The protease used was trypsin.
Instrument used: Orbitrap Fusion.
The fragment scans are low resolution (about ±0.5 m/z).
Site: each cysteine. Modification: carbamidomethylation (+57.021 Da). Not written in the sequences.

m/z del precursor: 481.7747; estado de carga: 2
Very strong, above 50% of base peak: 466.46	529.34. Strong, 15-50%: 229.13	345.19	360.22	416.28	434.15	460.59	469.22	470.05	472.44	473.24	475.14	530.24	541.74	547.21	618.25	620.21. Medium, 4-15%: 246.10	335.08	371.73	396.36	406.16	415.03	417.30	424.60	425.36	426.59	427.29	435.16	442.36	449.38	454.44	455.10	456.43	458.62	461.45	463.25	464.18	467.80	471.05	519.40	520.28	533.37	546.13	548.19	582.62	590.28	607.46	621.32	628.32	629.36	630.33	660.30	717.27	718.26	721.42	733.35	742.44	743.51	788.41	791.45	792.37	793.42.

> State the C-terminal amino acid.
Arginine, R.

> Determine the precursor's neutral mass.
It comes to 961.535 Da, via (m/z − 1.00728) × 2.

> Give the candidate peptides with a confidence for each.
GYNVIAVAR (very strong)

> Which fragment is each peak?
y5 (529.34), parent-H2O++ (472.44), b4 (434.15), y4 (416.28), b5 (547.21), y3 (345.19), b6 (618.25), y2-NH3 (229.13), b7 (717.27), y7 (742.44), y2 (246.10), y6 (628.32), a4 (406.16), b4 iso1 (435.16), y4 iso1 (417.30), b3 (335.08), y7 iso1 (743.51), y7++ (371.73), a6 (590.28), b5 iso1 (548.19), b7 iso1 (718.26), b8 (788.41)

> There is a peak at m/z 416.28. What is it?
m/z 416.28, ion y4, the last 4 residues (AVAR), charge 1+.

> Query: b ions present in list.
b3, b4, b5, b6, b7 and b8.

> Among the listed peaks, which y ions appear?
y2, y3, y4, y5, y6 and y7.